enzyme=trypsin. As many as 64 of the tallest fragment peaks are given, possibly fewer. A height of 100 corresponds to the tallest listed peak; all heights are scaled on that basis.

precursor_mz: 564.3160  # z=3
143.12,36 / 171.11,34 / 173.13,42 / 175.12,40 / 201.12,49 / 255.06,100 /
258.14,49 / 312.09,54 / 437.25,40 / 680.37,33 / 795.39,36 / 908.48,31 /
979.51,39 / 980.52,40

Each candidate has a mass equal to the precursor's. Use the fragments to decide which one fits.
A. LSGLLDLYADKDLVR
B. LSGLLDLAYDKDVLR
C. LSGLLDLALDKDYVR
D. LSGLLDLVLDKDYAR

C. b and y ions matched: 4 for A, 5 for B, 8 for C and 4 for D.

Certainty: 99%
Fragment assignments: 143.12 [internal-GL-CO] | 171.11 [internal-GL] | 173.13 [a2] | 175.12 [y1] | 201.12 [b2] | 258.14 [b3] | 437.25 [y3] | 680.37 [y5] | 795.39 [y6] | 908.48 [y7] | 979.51 [y8] | 980.52 [y8 isotope]